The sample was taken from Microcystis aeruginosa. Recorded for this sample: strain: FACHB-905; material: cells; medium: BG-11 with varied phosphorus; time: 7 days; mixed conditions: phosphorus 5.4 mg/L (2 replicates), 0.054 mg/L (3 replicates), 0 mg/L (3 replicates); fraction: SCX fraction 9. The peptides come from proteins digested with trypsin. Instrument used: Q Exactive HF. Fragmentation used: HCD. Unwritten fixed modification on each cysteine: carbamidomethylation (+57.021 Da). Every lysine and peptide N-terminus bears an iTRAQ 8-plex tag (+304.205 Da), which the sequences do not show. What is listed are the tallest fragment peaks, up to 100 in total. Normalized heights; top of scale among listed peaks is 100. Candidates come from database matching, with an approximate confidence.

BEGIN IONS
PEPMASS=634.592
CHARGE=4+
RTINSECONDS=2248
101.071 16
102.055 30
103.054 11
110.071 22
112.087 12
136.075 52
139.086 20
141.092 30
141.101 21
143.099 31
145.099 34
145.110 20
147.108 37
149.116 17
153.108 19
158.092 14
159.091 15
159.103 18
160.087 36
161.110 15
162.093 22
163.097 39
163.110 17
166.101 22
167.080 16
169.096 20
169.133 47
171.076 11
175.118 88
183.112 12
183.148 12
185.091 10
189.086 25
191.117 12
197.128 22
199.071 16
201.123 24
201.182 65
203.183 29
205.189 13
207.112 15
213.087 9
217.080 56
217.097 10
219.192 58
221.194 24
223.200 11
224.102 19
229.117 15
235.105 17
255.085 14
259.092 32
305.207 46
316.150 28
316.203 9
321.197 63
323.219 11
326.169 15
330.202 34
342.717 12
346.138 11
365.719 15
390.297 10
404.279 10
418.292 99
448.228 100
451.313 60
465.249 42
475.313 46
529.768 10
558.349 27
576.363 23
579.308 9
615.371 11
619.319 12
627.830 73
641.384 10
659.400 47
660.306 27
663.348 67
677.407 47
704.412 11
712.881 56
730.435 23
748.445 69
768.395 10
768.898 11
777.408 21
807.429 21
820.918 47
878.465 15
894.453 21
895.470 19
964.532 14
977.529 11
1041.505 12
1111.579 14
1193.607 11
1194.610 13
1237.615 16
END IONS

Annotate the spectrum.
175.118 = y1 | 448.228 = y3 | 660.306 = y5 | 465.249 = y7^2 | 529.768 = y8^2 | 579.308 = y9^2 | 627.830 = y10^2 | 663.348 = y11^2 | 712.881 = y12^2 | 777.408 = y13^2 | 820.918 = y14^2 | 894.453 = y15^2 | 418.292 = b1 | 475.313 = b2 | 576.363 = b3 | 677.407 = b4 | 748.445 = b5 | 1111.579 = b8 | 158.092 = y1-17 | 1041.505 = y8-17 | 1237.615 = y10-17 | 619.319 = y10-17^2 | 768.395 = y13-18^2 | 558.349 = b3-18 | 659.400 = b4-18 | 730.435 = b5-18 | 964.532 = b7-18 | 390.297 = a1 | 141.101 = int AP-28 | 169.096 = int AP | 169.133 = int PV-28 | 185.091 = int PD-28 | 189.086 = int SE-28 | 197.128 = int PV | 199.071 = int SE-18 | 201.123 = int EV-28 | 207.112 = int FS-28 | 213.087 = int PD | 217.080 = int SE | 217.097 = int FS-18 | 229.117 = int EV | 235.105 = int FS | 316.150 = int SEV | 326.169 = int PVE | 102.055 = imm E | 112.087 = imm R-17 | 159.091 = imm W | 768.898 = y13-18^2 13C

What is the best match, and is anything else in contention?
1. LGTTAFSEVAPVELRPDWSR	high